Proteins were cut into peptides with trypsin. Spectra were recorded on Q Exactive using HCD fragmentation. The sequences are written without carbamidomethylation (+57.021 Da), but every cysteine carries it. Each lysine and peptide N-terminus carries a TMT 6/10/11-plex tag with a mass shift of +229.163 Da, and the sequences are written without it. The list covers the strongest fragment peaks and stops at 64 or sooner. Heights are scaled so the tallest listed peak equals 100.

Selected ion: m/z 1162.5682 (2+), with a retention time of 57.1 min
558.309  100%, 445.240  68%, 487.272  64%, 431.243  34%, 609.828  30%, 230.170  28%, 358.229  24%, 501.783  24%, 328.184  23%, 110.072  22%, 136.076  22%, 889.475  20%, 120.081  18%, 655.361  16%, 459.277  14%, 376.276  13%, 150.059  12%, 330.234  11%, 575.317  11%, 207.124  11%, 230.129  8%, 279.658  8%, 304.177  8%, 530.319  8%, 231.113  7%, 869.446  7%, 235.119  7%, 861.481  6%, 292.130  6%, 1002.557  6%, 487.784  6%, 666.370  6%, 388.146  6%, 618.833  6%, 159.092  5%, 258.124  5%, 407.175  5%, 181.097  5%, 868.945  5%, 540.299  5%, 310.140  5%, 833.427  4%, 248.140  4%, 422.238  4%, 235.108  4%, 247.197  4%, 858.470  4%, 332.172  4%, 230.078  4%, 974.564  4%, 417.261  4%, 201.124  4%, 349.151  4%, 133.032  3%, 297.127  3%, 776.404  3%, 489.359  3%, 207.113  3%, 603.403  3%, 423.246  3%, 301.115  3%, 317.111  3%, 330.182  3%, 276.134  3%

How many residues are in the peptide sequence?
18 residues.

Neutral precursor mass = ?
Take the m/z, subtract 1.00728, multiply what remains by 2, and you get 2323.122 Da.

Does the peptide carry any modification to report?
No reportable modification.

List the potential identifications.
#1 QEAPPHIFSISDNAYQFM, 0.99

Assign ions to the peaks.
y1+ 150.059, y2+ 297.127, b1+ 358.229, b2+ 487.272, b3+ 558.309, b4+ 655.361, b6+ 889.475, b7+ 1002.557, b9++ 618.833, b12++ 776.404, b13++ 833.427, b14++ 868.945, y3-H2O+ 407.175, b3-H2O+ 540.299, b9-H2O++ 609.828, b10-H2O++ 666.370, a1+ 330.234, a2+ 459.277, a3+ 530.319, a6+ 861.481, a7+ 974.564, int(SI) 201.124, int(FS-CO) 207.113, int(PH-CO) 207.124, int(DN) 230.078, int(FS) 235.108, int(PH) 235.119, int(QF-CO) 248.140, int(QF) 276.134, int(YQ) 292.130, int(DNA) 301.115, int(SDN) 317.111, int(PPH) 332.172, int(NAY) 349.151, int(SDNA) 388.146, imm H 110.072, imm F 120.081, imm Y 136.076, intact tag 230.170, b14++ isotope 869.446

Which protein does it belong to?
Myosin-2 (Myh2, G3UW82), residues 149 to 166; number of other genes with the same peptide: 5.